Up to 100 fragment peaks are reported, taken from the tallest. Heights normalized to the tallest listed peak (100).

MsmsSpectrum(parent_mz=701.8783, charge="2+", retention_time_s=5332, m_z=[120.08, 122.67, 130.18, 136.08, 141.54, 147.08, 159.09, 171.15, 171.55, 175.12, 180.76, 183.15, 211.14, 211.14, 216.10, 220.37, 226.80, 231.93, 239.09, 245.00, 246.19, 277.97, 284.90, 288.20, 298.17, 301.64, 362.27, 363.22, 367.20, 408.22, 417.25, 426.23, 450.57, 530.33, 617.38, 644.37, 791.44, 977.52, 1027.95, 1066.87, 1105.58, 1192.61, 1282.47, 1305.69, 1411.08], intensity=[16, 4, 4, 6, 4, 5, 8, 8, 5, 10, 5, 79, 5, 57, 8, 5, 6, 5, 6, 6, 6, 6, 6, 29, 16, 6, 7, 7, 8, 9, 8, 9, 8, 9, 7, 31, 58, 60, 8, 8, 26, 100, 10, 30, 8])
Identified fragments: 175.12 y1 +R, 288.20 y2 +L, 417.25 y3 +E, 530.33 y4 +L, 644.37 y5 +N, 791.44 y6 +F, 977.52 y7 +W, 1105.58 y8 +Q, 1192.61 y9 +S, 1305.69 y10 +L, 211.14 b2 +PL, 298.17 b3 +S, 426.23 b4 +Q, 408.22 b4-18, 183.15 a2, 216.10 int(SQ), 120.08 imm F, 159.09 imm W
First choice: PLSQWFNLELR
Confidence in the match: 99%
Also possible: none
Mods: none
Bonds covered: 10 of 10
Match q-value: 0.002
Protein match: OmpA-like domain-containing protein (THSYN_05430, A0A2K8U4C5)
Residues: 67-77

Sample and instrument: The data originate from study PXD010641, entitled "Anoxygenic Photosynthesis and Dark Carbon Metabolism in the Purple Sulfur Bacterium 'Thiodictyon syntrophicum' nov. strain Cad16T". Species sampled: Candidatus Thiodictyon syntrophicum str. Cad16. Experimental condition: strain: Cad16T; genome: GCA_002813775.1; material: cells from in situ dialysis bag culture; medium: autotrophic Pfennig's medium II; setting: Lake Cadagno chemocline, in situ. Proteolytic enzyme: trypsin. Fragment spectra were generated by HCD and measured on Q Exactive.